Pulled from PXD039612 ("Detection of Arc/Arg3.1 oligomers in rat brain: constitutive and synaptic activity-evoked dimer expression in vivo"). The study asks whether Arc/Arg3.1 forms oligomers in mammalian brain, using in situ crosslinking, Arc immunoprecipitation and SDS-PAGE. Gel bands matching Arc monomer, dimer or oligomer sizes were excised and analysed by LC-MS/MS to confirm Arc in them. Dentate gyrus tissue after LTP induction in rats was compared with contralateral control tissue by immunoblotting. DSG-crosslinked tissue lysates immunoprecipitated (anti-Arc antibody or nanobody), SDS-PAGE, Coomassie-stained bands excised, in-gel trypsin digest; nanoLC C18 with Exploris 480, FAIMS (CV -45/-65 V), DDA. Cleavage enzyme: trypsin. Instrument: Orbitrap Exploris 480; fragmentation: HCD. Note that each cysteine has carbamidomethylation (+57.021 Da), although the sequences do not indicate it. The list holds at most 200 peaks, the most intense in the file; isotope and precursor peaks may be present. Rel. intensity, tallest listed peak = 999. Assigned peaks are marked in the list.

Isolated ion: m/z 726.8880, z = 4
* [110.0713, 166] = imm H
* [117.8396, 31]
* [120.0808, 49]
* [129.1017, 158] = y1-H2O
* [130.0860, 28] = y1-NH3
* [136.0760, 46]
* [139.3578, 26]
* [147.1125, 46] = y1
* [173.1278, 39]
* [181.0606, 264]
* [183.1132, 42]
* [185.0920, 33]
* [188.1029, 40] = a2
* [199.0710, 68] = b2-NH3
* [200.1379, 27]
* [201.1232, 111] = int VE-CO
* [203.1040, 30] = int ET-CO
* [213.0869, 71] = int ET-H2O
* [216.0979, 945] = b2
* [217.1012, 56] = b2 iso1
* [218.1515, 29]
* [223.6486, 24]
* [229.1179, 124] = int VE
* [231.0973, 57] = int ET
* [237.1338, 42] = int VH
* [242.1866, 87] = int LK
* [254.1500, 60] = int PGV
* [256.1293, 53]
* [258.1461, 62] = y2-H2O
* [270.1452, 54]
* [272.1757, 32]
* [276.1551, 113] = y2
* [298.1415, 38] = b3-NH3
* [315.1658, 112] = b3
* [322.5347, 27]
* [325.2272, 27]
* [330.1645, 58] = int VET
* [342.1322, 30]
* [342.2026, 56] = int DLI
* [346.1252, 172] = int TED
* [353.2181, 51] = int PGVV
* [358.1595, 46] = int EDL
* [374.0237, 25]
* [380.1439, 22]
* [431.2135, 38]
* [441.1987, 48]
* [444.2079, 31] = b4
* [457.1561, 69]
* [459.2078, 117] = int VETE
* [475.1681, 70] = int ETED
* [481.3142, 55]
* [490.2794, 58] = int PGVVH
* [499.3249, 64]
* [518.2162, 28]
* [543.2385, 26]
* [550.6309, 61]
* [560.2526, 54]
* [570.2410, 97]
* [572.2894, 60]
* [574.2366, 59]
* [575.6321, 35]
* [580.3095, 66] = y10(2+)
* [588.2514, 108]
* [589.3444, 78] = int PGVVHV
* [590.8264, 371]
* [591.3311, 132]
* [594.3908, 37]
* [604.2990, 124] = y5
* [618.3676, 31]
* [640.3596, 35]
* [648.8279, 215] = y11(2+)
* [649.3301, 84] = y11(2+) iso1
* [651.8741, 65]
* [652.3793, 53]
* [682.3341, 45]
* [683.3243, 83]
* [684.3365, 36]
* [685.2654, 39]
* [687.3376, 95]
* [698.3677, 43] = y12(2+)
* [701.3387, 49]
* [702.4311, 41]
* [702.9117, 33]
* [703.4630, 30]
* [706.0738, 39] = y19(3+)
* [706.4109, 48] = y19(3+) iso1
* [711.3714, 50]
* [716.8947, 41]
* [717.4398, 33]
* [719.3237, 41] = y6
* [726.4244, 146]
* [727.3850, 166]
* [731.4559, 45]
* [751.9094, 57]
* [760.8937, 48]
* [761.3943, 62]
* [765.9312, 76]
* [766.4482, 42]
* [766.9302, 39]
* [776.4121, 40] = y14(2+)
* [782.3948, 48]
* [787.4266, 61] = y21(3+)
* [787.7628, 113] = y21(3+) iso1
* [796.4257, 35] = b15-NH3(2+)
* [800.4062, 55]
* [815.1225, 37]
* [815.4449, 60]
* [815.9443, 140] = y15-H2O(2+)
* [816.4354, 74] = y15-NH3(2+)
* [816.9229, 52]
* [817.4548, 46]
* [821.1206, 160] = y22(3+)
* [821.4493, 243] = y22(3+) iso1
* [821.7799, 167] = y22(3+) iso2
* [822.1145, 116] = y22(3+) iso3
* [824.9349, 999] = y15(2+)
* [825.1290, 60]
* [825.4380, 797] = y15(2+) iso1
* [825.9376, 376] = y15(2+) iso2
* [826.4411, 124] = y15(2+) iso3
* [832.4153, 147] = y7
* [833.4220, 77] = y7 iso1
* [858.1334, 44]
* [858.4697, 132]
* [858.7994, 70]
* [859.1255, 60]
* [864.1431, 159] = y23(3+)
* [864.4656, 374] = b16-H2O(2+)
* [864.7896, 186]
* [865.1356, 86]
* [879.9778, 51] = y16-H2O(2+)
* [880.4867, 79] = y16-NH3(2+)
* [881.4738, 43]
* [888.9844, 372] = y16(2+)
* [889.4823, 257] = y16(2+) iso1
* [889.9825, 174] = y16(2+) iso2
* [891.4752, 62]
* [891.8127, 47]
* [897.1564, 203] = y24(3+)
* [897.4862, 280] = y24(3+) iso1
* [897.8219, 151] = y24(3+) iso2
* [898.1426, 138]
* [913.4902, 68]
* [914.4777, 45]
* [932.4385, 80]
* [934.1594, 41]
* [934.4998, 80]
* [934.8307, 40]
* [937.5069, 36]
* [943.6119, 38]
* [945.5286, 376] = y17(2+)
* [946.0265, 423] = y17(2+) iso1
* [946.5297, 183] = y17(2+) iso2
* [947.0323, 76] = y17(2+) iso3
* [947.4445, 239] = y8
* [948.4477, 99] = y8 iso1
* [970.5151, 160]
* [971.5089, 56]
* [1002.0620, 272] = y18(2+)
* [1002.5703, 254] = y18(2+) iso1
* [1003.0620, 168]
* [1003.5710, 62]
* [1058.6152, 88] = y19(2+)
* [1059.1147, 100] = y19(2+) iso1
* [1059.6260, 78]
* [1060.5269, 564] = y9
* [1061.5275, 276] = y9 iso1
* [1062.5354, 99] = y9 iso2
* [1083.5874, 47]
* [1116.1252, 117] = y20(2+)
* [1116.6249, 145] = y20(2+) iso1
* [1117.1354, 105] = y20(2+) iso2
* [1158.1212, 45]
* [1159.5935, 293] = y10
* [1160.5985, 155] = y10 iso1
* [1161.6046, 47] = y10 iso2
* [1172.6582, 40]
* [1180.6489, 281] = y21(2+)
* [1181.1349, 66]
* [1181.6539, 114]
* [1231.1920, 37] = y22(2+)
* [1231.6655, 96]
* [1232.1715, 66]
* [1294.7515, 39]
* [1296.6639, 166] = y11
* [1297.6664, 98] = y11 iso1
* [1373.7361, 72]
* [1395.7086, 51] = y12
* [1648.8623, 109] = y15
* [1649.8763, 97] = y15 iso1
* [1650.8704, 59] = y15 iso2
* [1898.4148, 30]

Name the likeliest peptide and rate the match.
SQVETEDLILKPGVVHVIDIDRGDEK (confident, 99%)

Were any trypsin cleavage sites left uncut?
1, C-terminal to R22.

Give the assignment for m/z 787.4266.
You are looking at y21(3+) at m/z 787.4266, which corresponds to the last 21 residues (EDLILKPGVVHVIDIDRGDEK), charge 3+.

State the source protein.
Aquaporin-4 (Aqp4, P47863), residues 285 to 310; the same sequence is also encoded elsewhere (other genes: 1).